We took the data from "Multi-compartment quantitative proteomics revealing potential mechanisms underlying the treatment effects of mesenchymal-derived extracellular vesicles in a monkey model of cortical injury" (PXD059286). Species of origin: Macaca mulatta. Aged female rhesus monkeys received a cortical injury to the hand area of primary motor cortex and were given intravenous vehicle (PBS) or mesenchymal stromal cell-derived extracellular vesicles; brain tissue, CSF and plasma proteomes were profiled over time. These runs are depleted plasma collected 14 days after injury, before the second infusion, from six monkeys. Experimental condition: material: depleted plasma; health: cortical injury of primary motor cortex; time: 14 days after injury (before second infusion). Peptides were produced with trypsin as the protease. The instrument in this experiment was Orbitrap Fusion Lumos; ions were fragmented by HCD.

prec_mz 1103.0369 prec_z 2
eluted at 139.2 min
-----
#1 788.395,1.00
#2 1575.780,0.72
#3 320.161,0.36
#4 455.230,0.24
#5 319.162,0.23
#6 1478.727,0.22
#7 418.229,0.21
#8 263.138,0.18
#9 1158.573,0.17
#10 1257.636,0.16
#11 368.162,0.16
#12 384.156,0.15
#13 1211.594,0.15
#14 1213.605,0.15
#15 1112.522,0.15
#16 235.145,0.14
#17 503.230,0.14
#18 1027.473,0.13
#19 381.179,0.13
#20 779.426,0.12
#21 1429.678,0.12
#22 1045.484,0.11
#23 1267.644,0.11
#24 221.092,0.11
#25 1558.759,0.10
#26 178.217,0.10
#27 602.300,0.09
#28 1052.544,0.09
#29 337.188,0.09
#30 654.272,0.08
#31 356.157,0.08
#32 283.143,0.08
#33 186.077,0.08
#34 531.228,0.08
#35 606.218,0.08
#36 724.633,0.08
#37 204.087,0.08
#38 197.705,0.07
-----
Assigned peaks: 788.395 [y(14)++], 1575.780 [y(14)], 320.161 [b(3)], 319.162 [y(3)], 1478.727 [y(13)], 418.229 [y(4)], 263.138 [b(2)], 368.162 [int(GYF)], 384.156 [int(YGY)], 235.145 [a(2)], 779.426 [y(7)], 1267.644 [y(11)], 221.092 [int(YG)], 1558.759 [y(14)-NH3], 1052.544 [y(9)], 531.228 [int(YGYF)]
Call: VYGYFPPNSQSWFTIVGDK (near certain)
PTMs: none
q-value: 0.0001